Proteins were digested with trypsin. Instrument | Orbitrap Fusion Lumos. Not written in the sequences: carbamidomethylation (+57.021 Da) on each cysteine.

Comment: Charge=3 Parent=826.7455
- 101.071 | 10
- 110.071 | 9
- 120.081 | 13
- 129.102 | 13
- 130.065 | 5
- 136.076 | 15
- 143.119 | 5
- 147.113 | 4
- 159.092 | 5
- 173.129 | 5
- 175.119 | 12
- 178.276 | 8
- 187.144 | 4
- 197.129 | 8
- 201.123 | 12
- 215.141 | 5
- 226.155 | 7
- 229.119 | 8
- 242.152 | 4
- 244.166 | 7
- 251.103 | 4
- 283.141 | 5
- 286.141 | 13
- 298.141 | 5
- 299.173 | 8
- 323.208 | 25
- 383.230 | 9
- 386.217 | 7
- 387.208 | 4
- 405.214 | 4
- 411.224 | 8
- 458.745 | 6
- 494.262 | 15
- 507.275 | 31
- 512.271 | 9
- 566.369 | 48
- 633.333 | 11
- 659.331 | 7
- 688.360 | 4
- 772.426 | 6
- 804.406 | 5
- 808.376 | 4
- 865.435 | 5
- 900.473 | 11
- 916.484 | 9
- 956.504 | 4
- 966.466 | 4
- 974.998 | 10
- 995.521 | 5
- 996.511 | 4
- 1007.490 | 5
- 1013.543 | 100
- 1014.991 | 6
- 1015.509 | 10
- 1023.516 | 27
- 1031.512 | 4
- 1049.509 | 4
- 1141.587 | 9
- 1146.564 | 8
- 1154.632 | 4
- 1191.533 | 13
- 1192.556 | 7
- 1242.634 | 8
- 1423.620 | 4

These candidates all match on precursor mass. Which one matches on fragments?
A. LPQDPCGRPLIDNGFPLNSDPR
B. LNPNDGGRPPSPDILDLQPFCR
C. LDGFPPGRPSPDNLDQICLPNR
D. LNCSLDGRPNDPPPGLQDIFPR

Answer C: LDGFPPGRPSPDNLDQICLPNR. Tally of matched b and y ions: 1 for A, 1 for B, 11 for C and 1 for D.

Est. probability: 0.99
Fragment assignments: 101.071 Q immonium; 120.081 F immonium; 175.119 y1; 201.123 a2; 229.119 b2; 286.141 b3; 386.217 y3; 387.208 int ICL; 659.331 y5; 772.426 y6; 900.473 y7; 966.466 y17-17(2+); 974.998 y17(2+); 1007.490 b10-17; 1014.991 y18-17(2+); 1015.509 y8; 1023.516 y18(2+); 1242.634 y10